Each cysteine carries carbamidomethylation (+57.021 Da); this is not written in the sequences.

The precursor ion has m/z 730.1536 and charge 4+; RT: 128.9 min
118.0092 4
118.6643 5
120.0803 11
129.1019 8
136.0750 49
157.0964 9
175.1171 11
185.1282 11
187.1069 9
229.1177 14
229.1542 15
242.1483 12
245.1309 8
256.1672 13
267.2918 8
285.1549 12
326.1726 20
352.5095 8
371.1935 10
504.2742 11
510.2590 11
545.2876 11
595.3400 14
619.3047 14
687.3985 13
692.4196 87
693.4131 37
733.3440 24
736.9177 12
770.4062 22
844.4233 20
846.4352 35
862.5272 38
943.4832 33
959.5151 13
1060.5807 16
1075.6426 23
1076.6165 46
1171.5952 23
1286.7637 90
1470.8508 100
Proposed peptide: GVQLM(+15.99)LDAVIDYLPSPLDVK(+42.01)PIIGHR [40%]
Measured neutral mass: 2916.585 Da
Fragment ions:
mz,ion
129.10,a2
136.08,Y immonium
157.10,b2
175.12,y1
229.12,internal LD
242.15,internal QL
285.15,b3
326.17,internal PLD
595.34,internal PLDVK(+42.01)
687.40,y12 2+
692.42,y6
844.42,b8
862.53,y7
943.48,b9
1076.62,y9
1171.60,b11
1286.76,y11
1470.85,y13

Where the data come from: Taxonomy: Staphylococcus aureus. The sample was digested using trypsin. The instrument used was Orbitrap Fusion Lumos.